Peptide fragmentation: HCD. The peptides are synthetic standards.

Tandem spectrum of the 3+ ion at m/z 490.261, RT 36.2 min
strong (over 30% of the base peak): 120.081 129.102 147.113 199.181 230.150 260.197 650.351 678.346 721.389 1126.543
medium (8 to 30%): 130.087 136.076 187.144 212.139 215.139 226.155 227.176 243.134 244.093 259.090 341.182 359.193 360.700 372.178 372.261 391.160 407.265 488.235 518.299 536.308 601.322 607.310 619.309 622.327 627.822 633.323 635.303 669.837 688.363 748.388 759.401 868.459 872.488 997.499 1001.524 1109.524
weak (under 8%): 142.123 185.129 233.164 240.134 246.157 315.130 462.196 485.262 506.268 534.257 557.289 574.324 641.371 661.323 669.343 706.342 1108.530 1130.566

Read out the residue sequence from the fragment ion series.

Precursor m/z = 490.261, charge = 3+, neutral mass = 1467.761 Da.

Here is the y series, read from the C-terminus and starting from water plus a proton (19.018):
y1 147.113: +128.095 = K
y2 260.197: +113.084 = L/I
y3 407.265: +147.068 = F
y4 536.308: +129.043 = E
y5 650.351: +114.043 = N
y6 721.389: +71.038 = A
y7 868.459: +147.070 = F
y8 997.499: +129.040 = E
y9 1126.543: +129.044 = E
Delta (MH+ - last y): 342.23 = a stretch of undetermined residues

b series, N-terminal end first, starting from the mass of a proton (1.007):
b2 215.139: +214.132 = possibly L/I + T (order not shown)
b ion 601.322: +386.183 = a stretch of undetermined residues
b ion 748.388: +147.066 = F

Given the precursor mass, the b ion at 215.139 and the y ion at 1126.543 break bonds that are 128.09 apart: K

From these steps alone: [214.132]KEEFANEFLK. I and L are not distinguished.

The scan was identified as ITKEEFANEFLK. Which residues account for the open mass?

IT weighs 214.132, for the gap of 214.132.
The whole peptide comes to 1467.761 Da, against 1467.761 measured.

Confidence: almost certain
Annotation: y1-H2O at 129.102, Imm-F at 120.081, y5 at 650.351, y9 at 1126.543, y11²⁺ at 678.346, y6 at 721.389, y1 at 147.113, internal-TK at 230.150, y2 at 260.197, y10²⁺ at 627.822, y3 at 407.265, b2 at 215.139, y8 at 997.499, y7 at 868.459, internal-NEF at 391.160, y4 at 536.308, y1-NH3 at 130.087, a2 at 187.144, internal-TKE at 359.193, y11-NH3²⁺ at 669.837, internal-NE at 244.093, y9-NH3 at 1109.524, b5 at 601.322, b6 at 748.388, internal-TKEE at 488.235, y10-NH3²⁺ at 619.309, y5-NH3 at 633.323, internal-TK-H2O at 212.139, y4-H2O at 518.299, internal-TKE-H2O at 341.182, internal-EE at 259.090, y9-H2O at 1108.530, y11-H2O²⁺ at 669.343, internal-EFAN at 462.196, internal-KEEF at 534.257, internal-ANE at 315.130